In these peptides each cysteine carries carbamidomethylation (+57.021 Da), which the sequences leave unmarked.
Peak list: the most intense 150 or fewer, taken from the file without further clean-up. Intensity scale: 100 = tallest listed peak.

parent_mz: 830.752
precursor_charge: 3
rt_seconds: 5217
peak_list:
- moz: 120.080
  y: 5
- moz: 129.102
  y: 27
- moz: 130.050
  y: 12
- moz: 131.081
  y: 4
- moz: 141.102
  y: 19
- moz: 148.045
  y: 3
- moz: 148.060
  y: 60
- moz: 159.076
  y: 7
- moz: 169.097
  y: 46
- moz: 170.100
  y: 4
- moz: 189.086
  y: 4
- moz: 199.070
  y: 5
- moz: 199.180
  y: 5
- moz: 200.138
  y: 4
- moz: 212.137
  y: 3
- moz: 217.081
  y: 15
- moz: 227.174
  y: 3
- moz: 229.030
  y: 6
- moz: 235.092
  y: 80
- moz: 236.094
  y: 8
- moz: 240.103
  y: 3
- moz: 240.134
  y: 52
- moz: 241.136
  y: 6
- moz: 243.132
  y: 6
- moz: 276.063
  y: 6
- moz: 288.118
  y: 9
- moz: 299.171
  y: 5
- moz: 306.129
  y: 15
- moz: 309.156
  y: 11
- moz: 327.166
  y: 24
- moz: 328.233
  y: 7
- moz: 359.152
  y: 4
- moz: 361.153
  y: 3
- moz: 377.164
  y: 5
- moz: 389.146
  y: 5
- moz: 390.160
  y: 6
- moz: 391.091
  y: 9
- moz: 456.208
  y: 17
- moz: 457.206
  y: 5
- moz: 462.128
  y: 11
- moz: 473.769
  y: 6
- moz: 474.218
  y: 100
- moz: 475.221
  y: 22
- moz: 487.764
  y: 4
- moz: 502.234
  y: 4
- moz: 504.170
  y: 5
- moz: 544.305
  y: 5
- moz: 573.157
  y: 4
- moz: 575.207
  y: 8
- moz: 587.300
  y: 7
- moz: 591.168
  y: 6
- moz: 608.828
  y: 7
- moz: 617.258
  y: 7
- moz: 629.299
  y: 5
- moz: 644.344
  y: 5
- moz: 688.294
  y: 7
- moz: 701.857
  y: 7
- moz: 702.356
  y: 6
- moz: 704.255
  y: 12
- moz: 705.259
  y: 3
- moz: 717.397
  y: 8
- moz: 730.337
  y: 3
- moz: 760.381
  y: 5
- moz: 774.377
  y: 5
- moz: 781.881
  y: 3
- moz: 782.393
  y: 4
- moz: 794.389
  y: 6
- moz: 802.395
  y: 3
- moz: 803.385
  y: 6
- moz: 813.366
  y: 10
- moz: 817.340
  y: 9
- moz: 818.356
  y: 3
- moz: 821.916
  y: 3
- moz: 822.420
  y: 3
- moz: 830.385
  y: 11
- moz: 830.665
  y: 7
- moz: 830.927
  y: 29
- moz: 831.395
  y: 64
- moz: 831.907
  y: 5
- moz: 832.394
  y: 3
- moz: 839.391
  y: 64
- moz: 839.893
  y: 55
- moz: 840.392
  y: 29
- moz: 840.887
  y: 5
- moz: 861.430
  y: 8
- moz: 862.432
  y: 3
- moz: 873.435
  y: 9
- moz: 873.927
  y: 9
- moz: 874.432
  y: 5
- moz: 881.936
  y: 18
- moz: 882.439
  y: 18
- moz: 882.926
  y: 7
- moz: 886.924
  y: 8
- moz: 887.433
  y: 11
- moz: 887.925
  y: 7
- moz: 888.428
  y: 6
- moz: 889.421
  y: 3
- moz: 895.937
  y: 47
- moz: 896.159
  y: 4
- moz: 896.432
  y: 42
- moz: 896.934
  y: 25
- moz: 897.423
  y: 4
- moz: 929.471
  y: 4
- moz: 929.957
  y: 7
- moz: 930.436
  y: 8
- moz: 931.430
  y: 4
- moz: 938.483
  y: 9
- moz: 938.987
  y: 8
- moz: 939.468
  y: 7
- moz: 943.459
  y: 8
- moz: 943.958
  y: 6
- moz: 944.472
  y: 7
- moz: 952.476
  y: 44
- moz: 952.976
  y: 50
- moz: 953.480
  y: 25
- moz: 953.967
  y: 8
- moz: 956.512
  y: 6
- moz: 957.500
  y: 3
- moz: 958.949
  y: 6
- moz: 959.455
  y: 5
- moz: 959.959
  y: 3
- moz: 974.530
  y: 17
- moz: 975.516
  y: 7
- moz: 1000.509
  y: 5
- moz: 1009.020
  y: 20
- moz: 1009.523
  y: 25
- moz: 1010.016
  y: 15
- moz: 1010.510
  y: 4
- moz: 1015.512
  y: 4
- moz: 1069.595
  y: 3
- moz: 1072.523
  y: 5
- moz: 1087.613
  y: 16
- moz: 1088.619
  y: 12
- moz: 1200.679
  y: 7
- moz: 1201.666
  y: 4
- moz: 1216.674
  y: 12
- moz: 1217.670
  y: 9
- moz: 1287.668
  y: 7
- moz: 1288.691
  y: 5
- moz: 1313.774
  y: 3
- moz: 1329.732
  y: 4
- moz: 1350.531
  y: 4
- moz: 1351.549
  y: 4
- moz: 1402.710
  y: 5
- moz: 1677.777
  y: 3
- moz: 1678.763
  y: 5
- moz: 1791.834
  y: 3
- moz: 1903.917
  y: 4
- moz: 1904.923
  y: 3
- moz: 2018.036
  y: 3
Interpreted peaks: [(130.050, "y1-H2O"), (131.081, "int(AS-CO)"), (141.102, "int(PA-CO)"), (148.060, "y1"), (159.076, "int(AS)"), (169.097, "int(PA)"), (170.100, "int(PA) iso1"), (199.180, "int(IL-CO)"), (200.138, "b2"), (217.081, "y2-H2O"), (227.174, "int(IL)"), (235.092, "y2"), (236.094, "y2 iso1"), (240.134, "int(PAA)"), (241.136, "int(PAA) iso1"), (243.132, "int(LE)"), (276.063, "int(DC)"), (288.118, "y3-H2O"), (306.129, "y3"), (327.166, "int(PAAS)"), (328.233, "b3"), (359.152, "y4-H2O"), (377.164, "y4"), (389.146, "int(CDI)"), (391.091, "int(DCD)"), (456.208, "y5-H2O"), (462.128, "int(ADCD)"), (474.218, "y5"), (475.221, "y5 iso1"), (487.764, "b9²⁺"), (502.234, "int(CDIL)"), (504.170, "int(DCDI)"), (544.305, "b10²⁺"), (587.300, "y6"), (608.828, "b11²⁺"), (644.344, "b12²⁺"), (701.857, "b13²⁺"), (702.356, "b13²⁺ iso1"), (717.397, "b6"), (781.881, "b14²⁺"), (839.391, "b15²⁺"), (839.893, "b15²⁺ iso1"), (840.392, "b15²⁺ iso2"), (840.887, "b15²⁺ iso3"), (861.430, "b8"), (862.432, "b8 iso1"), (886.924, "b16-H2O²⁺"), (887.433, "b16-NH3²⁺"), (895.937, "b16²⁺"), (896.432, "b16²⁺ iso1"), (896.934, "b16²⁺ iso2"), (943.459, "b17-H2O²⁺"), (943.958, "b17-H2O²⁺ iso1"), (952.476, "b17²⁺"), (952.976, "b17²⁺ iso1"), (953.480, "b17²⁺ iso2"), (956.512, "b9-H2O"), (957.500, "b9-NH3"), (974.530, "b9"), (1000.509, "b18-NH3²⁺"), (1009.020, "b18²⁺"), (1009.523, "b18²⁺ iso1"), (1010.016, "b18²⁺ iso2"), (1010.510, "b18²⁺ iso3"), (1069.595, "b10-H2O"), (1087.613, "b10"), (1088.619, "b10 iso1"), (1216.674, "b11"), (1217.670, "b11 iso1"), (1287.668, "b12"), (1402.710, "b13"), (1677.777, "b15"), (1903.917, "b17"), (1904.923, "b17 iso1")]
Best hit: KAKPYEGSILEADCDILIPAASE
Confidence: 99%
Formula: C109H176N26O38S | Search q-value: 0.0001 | Protein match: Glutamate dehydrogenase 1, mitochondrial (GLUD1, P00367) | Taxon: Homo sapiens | Observed mass: 2489.234 Da | Residues the ladder does not order: K1-A2, P4-E6, G7-S8

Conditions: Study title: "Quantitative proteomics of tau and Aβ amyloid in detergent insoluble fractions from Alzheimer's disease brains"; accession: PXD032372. The material is from Homo sapiens. Conditions of this sample: material: frontal cortex; clinical group: Alzheimer's disease. The proteins underwent Lys-N digestion. Instrument and fragmentation method: Orbitrap Eclipse, HCD.